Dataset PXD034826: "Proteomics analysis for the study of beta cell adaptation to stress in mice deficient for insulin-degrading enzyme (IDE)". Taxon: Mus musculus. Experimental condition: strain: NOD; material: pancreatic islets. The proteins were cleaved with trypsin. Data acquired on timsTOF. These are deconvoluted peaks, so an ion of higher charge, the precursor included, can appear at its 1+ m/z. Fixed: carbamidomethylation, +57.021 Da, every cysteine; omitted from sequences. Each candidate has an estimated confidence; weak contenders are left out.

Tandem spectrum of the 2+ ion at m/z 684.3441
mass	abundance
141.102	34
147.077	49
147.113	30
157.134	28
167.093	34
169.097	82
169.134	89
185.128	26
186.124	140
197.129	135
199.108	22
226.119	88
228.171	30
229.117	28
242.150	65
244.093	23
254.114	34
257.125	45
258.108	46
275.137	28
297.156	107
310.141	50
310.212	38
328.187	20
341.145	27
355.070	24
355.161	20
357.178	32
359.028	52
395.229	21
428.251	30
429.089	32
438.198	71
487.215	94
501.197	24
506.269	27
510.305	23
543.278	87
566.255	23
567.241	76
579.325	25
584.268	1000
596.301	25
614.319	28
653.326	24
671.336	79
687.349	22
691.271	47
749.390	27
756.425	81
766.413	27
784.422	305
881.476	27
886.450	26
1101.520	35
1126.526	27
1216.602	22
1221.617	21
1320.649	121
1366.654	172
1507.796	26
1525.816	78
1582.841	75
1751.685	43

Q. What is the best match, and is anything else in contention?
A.
1) IQDKEGIPPDQQ: 99%

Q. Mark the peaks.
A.
- 147.077: y1
- 242.150: b2
- 244.093: int. QD
- 257.125: y2-H2O
- 258.108: y2-NH3
- 275.137: y2
- 310.141: int. PPD
- 341.145: int. PDQ
- 357.178: b3
- 428.251: int. KEGI
- 438.198: int. PPDQ
- 487.215: y4
- 566.255: y5-H2O
- 567.241: y5-NH3
- 584.268: y5
- 596.301: b5-H2O
- 614.319: b5
- 653.326: b6-H2O
- 671.336: b6
- 756.425: a7
- 766.413: b7-H2O
- 784.422: b7
- 881.476: b8
- 1126.526: y10
- 1221.617: b11

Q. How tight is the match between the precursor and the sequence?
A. Expected m/z 684.3437; deviation +0.6 ppm.

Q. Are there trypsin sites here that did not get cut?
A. Cleavage was missed after K4, for a total of 1.